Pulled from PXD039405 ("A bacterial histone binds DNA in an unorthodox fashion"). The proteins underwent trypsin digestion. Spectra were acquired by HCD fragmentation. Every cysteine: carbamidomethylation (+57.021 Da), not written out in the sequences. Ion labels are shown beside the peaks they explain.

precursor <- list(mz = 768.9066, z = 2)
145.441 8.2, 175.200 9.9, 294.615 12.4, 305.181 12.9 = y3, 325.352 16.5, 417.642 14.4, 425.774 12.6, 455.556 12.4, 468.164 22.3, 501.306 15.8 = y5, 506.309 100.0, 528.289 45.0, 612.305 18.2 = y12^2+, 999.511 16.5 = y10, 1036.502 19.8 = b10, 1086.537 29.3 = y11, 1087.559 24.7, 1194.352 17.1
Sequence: ITVHSGETPNPVSAK (prob. 90%)
Elemental formula: C66H109N19O23 | Calculated monoisotopic mass: 1535.7944 Da | Error: +2.8 ppm | Matched intensity: 28% | Protein match: adenosine deaminase (add, Q6MHR4) | Protein's organism: Bdellovibrio bacteriovorus | Measured neutral mass: 1535.799 Da | Order taken from the database: I1-V3, G6-N10, P11-V12, S13-K15